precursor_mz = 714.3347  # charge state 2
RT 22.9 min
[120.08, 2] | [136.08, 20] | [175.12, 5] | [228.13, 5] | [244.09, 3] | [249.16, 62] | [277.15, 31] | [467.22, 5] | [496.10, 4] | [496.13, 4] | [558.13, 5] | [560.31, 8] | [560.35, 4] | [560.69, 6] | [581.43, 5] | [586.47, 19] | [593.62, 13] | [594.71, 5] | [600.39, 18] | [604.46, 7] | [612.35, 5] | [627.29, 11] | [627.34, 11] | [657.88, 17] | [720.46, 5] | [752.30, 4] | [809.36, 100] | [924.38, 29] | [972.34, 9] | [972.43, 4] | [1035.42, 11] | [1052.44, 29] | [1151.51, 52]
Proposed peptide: YIVQDPNMYER - 0.99
Elemental formula: C63H94N16O20S
Precursor mass error: -0.2 ppm
Bond coverage: 6 of 10
Protein's organism: Spironucleus salmonicida
Order taken from the database: Y1-I2, P6-M8, Y9-E10
What each peak is: 175.12 -> y(1), 467.22 -> y(3), 809.36 -> y(6), 924.38 -> y(7), 1052.44 -> y(8), 1151.51 -> y(9), 277.15 -> b(2), 1035.42 -> y(8)-17, 249.16 -> a(2), 228.13 -> int(VQ), 244.09 -> int(QD), 136.08 -> immonium Y

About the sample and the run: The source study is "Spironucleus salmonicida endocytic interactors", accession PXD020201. The sample analysed here came from Spironucleus salmonicida. Recorded for this sample: extract: native anti-HA co-immunoprecipitation eluate. Digestion: trypsin. Spectrometer: Orbitrap Fusion Lumos.